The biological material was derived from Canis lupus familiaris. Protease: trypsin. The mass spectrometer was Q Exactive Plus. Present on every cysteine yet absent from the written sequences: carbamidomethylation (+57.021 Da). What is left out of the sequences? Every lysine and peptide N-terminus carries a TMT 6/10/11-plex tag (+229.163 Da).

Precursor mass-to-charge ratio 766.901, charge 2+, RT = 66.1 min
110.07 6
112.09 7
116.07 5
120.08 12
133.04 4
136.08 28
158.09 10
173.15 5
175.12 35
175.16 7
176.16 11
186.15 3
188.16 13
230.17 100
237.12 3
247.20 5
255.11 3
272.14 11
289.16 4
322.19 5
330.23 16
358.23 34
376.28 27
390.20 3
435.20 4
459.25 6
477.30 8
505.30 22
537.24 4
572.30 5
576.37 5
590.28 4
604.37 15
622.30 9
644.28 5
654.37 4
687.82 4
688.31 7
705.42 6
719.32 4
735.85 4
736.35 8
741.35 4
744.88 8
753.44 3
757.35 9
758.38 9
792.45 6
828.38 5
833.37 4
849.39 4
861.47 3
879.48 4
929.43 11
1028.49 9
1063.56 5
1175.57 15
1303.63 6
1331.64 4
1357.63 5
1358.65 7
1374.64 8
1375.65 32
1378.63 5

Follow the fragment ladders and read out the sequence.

The neutral mass is 1531.787 Da for the 2+ precursor at m/z 766.901.

y series, C-terminal end first, starting from the mass of water plus a proton (19.018):
y1 175.12: +156.10 = R
y2 289.16: +114.04 = N
y ion 741.35: +452.19 = a gap, left open
y ion 828.38: +87.03 = S
y ion 929.43: +101.05 = T
y ion 1028.49: +99.06 = V
y ion 1175.57: +147.08 = F
Last y ion to whole peptide (MH+): 357.22 = Q with the terminal +229.16

The b ions, taken from the N-terminus, build up from a proton (1.007):
b1 358.23: +357.22 = Q with the terminal +229.16
b2 505.30: +147.07 = F
b3 604.37: +99.07 = V
b4 705.42: +101.05 = T
b5 792.45: +87.03 = S
b6 879.48: +87.03 = S

b 879.48 plus y 289.16 differs from the neutral mass plus two protons by 365.16 = a gap, left open

Sequence with mass gaps: QFVTSS<365.16>NR.

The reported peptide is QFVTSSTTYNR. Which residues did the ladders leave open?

365.16 = TTY (calculated 365.159)
Total: 1531.783 Da calculated, 1531.787 Da from the precursor.

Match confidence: 99%
Ions assigned: 230.17 is cleaved tag; 175.12 is y1; 358.23 is b1; 136.08 is imm(Y); 505.30 is b2; 330.23 is a1; 1175.57 is y10; 604.37 is b3; 120.08 is imm(F); 929.43 is y8; 272.14 is y2-NH3; 158.09 is y1-NH3; 1028.49 is y9; 758.38 is precursor-NH3 2+; 477.30 is a2; 112.09 is imm(R-NH3); 705.42 is b4; 792.45 is b5; 828.38 is y7; 576.37 is a3; 1063.56 is b8-H2O; 741.35 is y6; 435.20 is y3-NH3; 879.48 is b6; 289.16 is y2; 861.47 is b6-H2O